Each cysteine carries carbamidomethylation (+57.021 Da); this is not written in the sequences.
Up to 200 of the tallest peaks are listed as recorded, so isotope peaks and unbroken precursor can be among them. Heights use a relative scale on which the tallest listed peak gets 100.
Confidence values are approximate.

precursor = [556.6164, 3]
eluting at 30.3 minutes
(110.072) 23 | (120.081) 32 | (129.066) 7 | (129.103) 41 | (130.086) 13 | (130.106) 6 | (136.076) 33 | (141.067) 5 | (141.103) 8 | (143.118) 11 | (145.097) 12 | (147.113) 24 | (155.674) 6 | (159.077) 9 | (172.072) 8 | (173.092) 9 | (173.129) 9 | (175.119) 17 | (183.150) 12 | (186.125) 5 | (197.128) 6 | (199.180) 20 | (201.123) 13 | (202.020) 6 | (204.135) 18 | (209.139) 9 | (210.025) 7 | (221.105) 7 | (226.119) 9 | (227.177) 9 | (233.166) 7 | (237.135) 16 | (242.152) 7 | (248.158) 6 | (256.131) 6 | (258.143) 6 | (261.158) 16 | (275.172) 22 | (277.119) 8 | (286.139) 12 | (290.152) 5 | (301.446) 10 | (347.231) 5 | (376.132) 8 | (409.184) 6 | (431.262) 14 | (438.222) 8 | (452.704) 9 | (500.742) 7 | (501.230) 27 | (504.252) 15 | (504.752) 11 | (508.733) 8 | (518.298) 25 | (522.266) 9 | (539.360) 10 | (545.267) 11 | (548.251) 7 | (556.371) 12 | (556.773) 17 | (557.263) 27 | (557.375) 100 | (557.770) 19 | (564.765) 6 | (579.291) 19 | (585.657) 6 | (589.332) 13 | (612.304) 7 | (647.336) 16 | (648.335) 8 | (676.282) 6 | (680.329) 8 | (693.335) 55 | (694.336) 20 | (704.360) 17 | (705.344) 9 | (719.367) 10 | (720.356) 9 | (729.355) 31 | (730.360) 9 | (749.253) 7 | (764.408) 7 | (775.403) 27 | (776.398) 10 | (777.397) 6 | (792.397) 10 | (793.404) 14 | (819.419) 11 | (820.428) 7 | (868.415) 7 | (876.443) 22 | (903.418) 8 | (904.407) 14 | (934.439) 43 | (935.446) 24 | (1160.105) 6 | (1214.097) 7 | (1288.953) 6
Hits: no confident match

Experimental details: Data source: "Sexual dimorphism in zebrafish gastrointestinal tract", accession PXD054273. The sample was obtained from Danio rerio. Experimental condition: material: gastrointestinal tract. The digest was prepared with trypsin. The fragmentation method was HCD, and the measurements were made on Q Exactive HF.